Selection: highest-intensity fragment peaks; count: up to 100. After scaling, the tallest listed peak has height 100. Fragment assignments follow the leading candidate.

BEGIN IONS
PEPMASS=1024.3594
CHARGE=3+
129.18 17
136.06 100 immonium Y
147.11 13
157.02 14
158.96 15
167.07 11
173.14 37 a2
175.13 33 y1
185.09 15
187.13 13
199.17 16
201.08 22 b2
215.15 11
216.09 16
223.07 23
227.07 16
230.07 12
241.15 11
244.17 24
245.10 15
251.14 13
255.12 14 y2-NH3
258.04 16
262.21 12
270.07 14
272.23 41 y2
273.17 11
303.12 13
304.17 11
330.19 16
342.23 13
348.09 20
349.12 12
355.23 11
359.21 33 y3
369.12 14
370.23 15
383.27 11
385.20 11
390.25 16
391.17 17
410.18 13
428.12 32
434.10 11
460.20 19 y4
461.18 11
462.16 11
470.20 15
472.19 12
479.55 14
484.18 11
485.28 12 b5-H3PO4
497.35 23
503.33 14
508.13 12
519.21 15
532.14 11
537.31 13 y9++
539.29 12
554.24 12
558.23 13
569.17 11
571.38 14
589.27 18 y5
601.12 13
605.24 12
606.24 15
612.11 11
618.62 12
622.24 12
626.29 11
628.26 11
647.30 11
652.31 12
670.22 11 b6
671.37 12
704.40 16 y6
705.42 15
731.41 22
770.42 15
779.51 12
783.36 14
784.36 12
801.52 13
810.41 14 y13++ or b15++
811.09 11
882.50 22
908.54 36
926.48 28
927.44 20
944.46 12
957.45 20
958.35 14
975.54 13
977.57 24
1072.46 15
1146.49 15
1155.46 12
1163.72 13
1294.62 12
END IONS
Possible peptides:
1. SIS[+79.9663]QSSTDSYSSAAS[+79.9663]YTDSS[+79.9663]DDETSPR | very low
2. SIS[+79.9663]QSSTDSYSSAAS[+79.9663]YTDS[+79.9663]SDDETSPR | very low
3. SIS[+79.9663]QSSTDSYSSAASY[+79.9663]TDSS[+79.9663]DDETSPR | very low
4. SIS[+79.9663]QSSTDSYSSAASY[+79.9663]TDS[+79.9663]SDDETSPR | very low
Measured neutral mass: 3070.056 Da

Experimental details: Sampled organism(s): Mus musculus. MS instrument: Orbitrap Fusion Lumos. Fragment masses are of low resolution, good to about 0.5 m/z.